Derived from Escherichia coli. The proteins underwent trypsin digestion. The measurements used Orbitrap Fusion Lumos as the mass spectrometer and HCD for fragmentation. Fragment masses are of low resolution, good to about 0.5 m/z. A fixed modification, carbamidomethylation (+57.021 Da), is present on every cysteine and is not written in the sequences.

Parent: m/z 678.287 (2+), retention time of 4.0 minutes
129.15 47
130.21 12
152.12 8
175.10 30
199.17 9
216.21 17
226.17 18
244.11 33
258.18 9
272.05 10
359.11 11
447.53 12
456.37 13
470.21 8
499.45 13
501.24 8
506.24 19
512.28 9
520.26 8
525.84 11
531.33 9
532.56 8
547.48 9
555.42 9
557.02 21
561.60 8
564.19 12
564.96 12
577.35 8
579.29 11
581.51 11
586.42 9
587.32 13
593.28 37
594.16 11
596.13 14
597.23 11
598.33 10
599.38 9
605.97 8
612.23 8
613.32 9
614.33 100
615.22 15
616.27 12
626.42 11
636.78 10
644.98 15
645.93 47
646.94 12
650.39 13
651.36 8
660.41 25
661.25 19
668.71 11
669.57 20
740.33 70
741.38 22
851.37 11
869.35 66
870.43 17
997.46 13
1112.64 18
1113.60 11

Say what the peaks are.
* 175.10 = y1 +R
* 506.24 = y4 +GCN
* 593.28 = y5 +S
* 740.33 = y6 +F
* 869.35 = y7 +E
* 997.46 = y8 +K
* 499.45 = y8^2
* 1112.64 = y9 +D
* 244.11 = b2 +NE
* 359.11 = b3 +D
* 851.37 = y7-18
* 226.17 = b2-18
* 470.21 = b4-17
* 216.21 = a2
* 669.57 = precursor-18^2
* 594.16 = y5 M+1
* 741.38 = y6 M+1
* 870.43 = y7 M+1
* 1113.60 = y9 M+1

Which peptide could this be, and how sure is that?
#1 NEDKEFSGCNR - high

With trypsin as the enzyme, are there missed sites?
The number of missed sites is 1: after K4.